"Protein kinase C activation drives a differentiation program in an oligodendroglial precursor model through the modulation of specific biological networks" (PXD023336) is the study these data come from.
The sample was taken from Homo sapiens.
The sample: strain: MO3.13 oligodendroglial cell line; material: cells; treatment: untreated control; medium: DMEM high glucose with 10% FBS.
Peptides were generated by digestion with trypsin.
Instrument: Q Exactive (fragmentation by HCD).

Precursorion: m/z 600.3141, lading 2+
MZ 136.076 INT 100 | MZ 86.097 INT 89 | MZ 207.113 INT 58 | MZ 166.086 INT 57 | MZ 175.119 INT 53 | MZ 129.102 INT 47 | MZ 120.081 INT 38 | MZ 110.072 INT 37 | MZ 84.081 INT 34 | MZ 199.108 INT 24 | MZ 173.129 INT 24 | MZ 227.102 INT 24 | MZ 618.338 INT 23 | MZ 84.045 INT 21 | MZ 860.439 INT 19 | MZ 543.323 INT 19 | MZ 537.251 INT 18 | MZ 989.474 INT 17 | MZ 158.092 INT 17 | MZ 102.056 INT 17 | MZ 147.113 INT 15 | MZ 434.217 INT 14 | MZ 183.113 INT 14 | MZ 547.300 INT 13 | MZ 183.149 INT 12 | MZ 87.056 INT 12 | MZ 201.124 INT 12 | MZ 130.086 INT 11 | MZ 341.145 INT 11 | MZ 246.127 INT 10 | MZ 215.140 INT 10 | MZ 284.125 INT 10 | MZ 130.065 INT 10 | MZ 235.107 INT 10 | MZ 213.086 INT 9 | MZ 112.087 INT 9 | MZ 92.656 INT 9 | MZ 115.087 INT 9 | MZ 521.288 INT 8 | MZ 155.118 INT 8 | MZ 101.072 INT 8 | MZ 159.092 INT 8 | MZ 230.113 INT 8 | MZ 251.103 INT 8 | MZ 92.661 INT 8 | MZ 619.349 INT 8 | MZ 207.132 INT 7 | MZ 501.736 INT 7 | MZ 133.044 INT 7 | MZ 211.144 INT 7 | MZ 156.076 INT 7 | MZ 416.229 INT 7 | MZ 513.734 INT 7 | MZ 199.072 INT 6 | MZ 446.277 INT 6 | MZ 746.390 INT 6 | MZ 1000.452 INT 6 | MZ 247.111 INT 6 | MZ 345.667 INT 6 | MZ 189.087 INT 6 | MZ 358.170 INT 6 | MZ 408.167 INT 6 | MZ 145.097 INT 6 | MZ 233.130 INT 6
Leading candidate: LPENQAIQMR, 99%
Modifications: none; Error: +0.7 ppm; Backbone bonds with an ion: 7 of 9; Taxon: Homo sapiens; Order taken from the database: L1-P2, Q8-M9
Explained peaks:
MZ 136.076 INT 100 = ? | MZ 86.097 INT 89 = imm(L/I) | MZ 207.113 INT 58 = ? | MZ 166.086 INT 57 = ? | MZ 175.119 INT 53 = y1 | MZ 129.102 INT 47 = ? | MZ 120.081 INT 38 = ? | MZ 110.072 INT 37 = ? | MZ 84.081 INT 34 = ? | MZ 199.108 INT 24 = ? | MZ 173.129 INT 24 = ? | MZ 227.102 INT 24 = ? | MZ 618.338 INT 23 = y5 | MZ 84.045 INT 21 = imm(E-H2O) | MZ 860.439 INT 19 = y7 | MZ 543.323 INT 19 = ? | MZ 537.251 INT 18 = ? | MZ 989.474 INT 17 = y8 | MZ 158.092 INT 17 = y1-NH3 | MZ 102.056 INT 17 = imm(E) | MZ 147.113 INT 15 = ? | MZ 434.217 INT 14 = y3 | MZ 183.113 INT 14 = ? | MZ 547.300 INT 13 = y4 | MZ 183.149 INT 12 = a2 | MZ 87.056 INT 12 = imm(N) | MZ 201.124 INT 12 = ? | MZ 130.086 INT 11 = ? | MZ 341.145 INT 11 = int PEN | MZ 246.127 INT 10 = ? | MZ 215.140 INT 10 = ? | MZ 284.125 INT 10 = ? | MZ 130.065 INT 10 = ? | MZ 235.107 INT 10 = ? | MZ 213.086 INT 9 = ? | MZ 112.087 INT 9 = imm(R-NH3) | MZ 92.656 INT 9 = ? | MZ 115.087 INT 9 = ? | MZ 521.288 INT 8 = ? | MZ 155.118 INT 8 = ? | MZ 101.072 INT 8 = imm(Q) | MZ 159.092 INT 8 = ? | MZ 230.113 INT 8 = ? | MZ 251.103 INT 8 = ? | MZ 92.661 INT 8 = ? | MZ 619.349 INT 8 = ? | MZ 207.132 INT 7 = ? | MZ 501.736 INT 7 = ? | MZ 133.044 INT 7 = ? | MZ 211.144 INT 7 = b2 | MZ 156.076 INT 7 = ? | MZ 416.229 INT 7 = ? | MZ 513.734 INT 7 = ? | MZ 199.072 INT 6 = ? | MZ 446.277 INT 6 = ? | MZ 746.390 INT 6 = y6 | MZ 1000.452 INT 6 = ? | MZ 247.111 INT 6 = ? | MZ 345.667 INT 6 = ? | MZ 189.087 INT 6 = ? | MZ 358.170 INT 6 = ? | MZ 408.167 INT 6 = ? | MZ 145.097 INT 6 = ? | MZ 233.130 INT 6 = ?